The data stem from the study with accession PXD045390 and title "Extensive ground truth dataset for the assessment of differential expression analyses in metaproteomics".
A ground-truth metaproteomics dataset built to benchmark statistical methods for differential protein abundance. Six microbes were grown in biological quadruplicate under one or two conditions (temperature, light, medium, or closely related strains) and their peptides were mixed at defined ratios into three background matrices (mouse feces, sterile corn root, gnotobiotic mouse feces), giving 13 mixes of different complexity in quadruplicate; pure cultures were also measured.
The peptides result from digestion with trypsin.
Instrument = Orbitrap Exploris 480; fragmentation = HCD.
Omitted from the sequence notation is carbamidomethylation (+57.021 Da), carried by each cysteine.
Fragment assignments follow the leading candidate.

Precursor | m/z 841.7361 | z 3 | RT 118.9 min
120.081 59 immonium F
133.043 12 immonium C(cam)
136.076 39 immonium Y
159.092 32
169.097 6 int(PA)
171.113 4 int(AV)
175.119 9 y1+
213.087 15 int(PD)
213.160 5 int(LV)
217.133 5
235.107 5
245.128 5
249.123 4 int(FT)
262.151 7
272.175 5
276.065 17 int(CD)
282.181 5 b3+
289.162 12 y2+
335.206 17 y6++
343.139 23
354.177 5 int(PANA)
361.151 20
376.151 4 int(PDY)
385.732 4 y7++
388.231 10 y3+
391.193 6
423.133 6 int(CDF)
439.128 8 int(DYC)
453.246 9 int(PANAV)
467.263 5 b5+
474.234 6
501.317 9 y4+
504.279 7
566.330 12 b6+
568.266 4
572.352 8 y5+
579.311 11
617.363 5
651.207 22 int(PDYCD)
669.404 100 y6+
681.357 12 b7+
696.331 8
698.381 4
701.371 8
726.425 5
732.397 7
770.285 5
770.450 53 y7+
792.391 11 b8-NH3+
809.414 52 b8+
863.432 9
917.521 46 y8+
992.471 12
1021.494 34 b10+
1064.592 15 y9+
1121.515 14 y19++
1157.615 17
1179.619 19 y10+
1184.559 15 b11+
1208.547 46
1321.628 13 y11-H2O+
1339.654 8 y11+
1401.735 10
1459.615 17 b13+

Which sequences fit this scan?
IPANAVDQPDYCDFFTPALVNR
Match confidence: 0.99
Runners-up: none close

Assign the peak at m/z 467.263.
That's b5+ at m/z 467.263, in other words the first 5 residues (IPANA), charge 1+.

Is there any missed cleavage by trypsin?
No, none.

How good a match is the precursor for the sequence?
Error in ppm: -1.4 (calculated m/z 841.7373).